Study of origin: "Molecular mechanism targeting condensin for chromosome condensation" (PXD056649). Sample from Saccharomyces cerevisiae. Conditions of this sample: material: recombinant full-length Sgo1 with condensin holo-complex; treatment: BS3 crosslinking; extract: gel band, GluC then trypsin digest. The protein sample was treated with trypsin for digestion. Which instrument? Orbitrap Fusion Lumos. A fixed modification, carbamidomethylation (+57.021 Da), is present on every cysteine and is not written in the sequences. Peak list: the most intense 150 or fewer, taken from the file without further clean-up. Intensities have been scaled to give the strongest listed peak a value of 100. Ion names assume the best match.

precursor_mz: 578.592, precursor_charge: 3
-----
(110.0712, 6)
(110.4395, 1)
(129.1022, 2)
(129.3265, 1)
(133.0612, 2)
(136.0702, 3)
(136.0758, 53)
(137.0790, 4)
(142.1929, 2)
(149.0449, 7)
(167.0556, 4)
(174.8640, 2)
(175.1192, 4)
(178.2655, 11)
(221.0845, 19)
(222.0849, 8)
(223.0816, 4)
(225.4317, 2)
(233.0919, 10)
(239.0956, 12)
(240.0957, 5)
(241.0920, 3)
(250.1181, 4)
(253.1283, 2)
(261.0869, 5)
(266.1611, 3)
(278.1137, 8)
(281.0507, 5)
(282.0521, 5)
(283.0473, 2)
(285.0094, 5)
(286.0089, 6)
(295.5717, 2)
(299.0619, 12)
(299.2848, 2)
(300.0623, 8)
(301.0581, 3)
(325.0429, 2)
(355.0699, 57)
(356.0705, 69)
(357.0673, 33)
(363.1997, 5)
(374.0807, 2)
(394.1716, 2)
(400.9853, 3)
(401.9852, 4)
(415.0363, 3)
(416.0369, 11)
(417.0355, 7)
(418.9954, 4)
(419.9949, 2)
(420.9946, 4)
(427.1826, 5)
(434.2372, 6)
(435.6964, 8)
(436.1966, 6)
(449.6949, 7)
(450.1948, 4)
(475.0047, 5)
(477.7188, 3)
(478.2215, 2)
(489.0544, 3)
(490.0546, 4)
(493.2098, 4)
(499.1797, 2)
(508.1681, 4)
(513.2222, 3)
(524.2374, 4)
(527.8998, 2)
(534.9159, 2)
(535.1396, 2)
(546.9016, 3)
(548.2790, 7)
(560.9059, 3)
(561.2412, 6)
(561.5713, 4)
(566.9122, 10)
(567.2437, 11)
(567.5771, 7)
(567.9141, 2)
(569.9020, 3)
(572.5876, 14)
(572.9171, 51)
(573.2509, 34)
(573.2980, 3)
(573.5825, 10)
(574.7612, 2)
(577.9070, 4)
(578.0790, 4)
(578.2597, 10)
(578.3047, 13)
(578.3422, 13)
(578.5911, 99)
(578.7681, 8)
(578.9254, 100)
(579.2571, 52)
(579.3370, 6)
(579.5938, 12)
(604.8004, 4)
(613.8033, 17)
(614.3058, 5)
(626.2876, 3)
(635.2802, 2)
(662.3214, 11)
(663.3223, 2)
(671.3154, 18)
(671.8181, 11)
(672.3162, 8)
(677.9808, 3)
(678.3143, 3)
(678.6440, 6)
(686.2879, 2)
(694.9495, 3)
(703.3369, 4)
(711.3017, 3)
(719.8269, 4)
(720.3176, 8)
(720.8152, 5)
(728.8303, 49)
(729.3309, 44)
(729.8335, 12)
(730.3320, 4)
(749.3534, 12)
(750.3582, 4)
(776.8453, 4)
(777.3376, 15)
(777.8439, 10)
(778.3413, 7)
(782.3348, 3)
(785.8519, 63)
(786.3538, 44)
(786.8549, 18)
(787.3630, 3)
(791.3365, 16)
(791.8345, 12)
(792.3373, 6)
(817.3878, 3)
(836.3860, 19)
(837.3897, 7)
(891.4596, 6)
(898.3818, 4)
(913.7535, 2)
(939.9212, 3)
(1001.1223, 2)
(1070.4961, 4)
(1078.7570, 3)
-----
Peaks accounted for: y1 at 175.12; y3 at 363.20; y4 at 434.24; y5 at 548.28; y6 at 662.32; y7 at 749.35; y8 at 836.39; y10 at 1070.50; y11²⁺ at 613.80; y12²⁺ at 671.32; y13²⁺ at 728.83; y14²⁺ at 785.85; y14³⁺ at 524.24; b2 at 278.11; b4 at 508.17; b7 at 898.38; b7²⁺ at 449.69; b8²⁺ at 493.21; b12²⁺ at 686.29; y11-H2O²⁺ at 604.80; y13-H2O²⁺ at 719.83; y13-NH3²⁺ at 720.32; y14-H2O²⁺ at 776.85; y14-NH3²⁺ at 777.34; b2-NH3 at 261.09; a2 at 250.12; precursor-H2O³⁺ at 572.59; precursor-NH3³⁺ at 572.92; precursor³⁺ at 578.59; immonium H at 110.07; immonium Y at 136.08; immonium Y 13C at 137.08; b7²⁺ 13C at 450.19; precursor-NH3³⁺ 13C at 573.25; precursor-NH3³⁺ 13C2 at 573.58; precursor³⁺ 13C at 578.93; precursor³⁺ 13C2 at 579.26; precursor³⁺ 13C3 at 579.59; y11²⁺ 13C at 614.31; y6 13C at 663.32; y12²⁺ 13C at 671.82; y12²⁺ 13C2 at 672.32; y13-NH3²⁺ 13C at 720.82; y13²⁺ 13C at 729.33; y13²⁺ 13C2 at 729.83; y13²⁺ 13C3 at 730.33; y7 13C at 750.36; y14-NH3²⁺ 13C at 777.84; y14-NH3²⁺ 13C2 at 778.34; y14²⁺ 13C at 786.35; y14²⁺ 13C2 at 786.85; y14²⁺ 13C3 at 787.36; y8 13C at 837.39
Leading candidate: YNDDRPHSSNNASTR, probability 99%
Modifications: none
Protein's organism: Saccharomyces cerevisiae
Order taken from the database: P6-H7, S13-T14